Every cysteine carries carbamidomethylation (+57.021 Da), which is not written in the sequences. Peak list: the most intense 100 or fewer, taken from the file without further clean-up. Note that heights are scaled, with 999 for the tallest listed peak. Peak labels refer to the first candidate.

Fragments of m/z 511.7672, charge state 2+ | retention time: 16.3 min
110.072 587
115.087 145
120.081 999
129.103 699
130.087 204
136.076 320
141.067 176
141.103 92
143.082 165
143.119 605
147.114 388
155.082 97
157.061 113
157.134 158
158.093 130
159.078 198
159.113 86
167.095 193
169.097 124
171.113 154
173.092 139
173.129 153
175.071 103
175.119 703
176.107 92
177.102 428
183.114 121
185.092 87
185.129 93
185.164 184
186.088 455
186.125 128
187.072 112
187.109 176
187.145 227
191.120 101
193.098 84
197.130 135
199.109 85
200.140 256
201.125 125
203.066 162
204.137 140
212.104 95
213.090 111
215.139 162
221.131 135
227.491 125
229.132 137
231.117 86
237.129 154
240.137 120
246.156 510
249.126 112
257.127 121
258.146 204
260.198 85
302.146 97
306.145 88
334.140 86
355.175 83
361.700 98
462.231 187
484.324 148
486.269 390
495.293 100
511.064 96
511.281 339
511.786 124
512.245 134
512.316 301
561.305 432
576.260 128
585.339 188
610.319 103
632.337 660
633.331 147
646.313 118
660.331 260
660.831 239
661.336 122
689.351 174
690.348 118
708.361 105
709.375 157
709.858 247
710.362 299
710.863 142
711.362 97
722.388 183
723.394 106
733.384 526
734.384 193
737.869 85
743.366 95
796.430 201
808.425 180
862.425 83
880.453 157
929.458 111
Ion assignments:
120.081 → immonium F
175.119 → y1
632.337 → y6
733.384 → y7
246.156 → y2
561.305 → b6
734.384 → y7 isotope
462.231 → b5
143.082 → b2
880.453 → y8
115.087 → a2
229.132 → y2-NH3
158.093 → y1-NH3
Proposed peptide: AAFTAVTDAR
Confidence: very high
Alternatives: n/a
Elemental formula: C44H71N13O15 | Explained intensity: 25% | Cleavages seen: 7 of 9 | Measured neutral mass: 1021.520 Da | Order not fixed by the main ion series: T7-D8

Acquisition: The protease used was trypsin. Fragmentation by HCD; spectra measured on Q Exactive HF.